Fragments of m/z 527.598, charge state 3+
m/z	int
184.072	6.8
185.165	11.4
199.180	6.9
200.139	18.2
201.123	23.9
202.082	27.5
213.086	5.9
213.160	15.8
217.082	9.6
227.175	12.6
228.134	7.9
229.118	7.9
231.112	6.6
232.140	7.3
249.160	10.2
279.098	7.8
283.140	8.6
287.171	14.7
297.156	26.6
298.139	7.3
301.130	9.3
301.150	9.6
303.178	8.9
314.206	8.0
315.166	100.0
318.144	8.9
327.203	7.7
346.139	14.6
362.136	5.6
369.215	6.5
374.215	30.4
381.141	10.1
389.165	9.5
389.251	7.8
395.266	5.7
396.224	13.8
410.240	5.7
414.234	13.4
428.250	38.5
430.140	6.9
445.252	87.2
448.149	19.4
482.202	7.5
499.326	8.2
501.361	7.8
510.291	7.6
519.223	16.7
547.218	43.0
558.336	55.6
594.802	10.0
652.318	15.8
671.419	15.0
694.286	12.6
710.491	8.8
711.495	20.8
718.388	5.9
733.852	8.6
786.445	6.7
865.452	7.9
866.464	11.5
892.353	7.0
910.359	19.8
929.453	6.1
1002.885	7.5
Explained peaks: {"184.072": "SGG-H2O internal", "202.082": "SGG internal", "213.086": "b2-CH4SO", "232.140": "y2", "303.178": "y3", "327.203": "LAAA internal", "374.215": "y4", "430.140": "b5-H2O", "445.252": "y5", "448.149": "b5", "519.223": "a6", "547.218": "b6", "558.336": "y6", "671.419": "y7", "694.286": "b7", "786.445": "y8", "892.353": "b9-H2O", "910.359": "b9"}
Best hit: [Acetyl]-M[Oxidation]SGGGVFTDILAAAGR
Conf.: very high
Close rivals: n/a
Mods: acetylation on the N-terminus and oxidation on M1; Elemental formula: C67H109N19O23S; Theoretical neutral mass: 1579.7664 Da; Matched intensity: 39%; Bond coverage: 10 of 15; Protein match: Bacteriochlorophyll c-binding protein (csmA, P0A314); Location: 1-16; Neutral mass: 1579.772 Da

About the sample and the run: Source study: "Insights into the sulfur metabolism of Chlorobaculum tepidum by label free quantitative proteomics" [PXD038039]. Material from Chlorobaculum tepidum TLS was analysed. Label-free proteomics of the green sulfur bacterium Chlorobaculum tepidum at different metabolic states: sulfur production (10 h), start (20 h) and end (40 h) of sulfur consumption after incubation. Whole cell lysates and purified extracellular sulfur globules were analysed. Sample conditions: material: whole cell lysate; time: 40 hours post incubation. Protein digestion was performed with trypsin. Fragmented by HCD.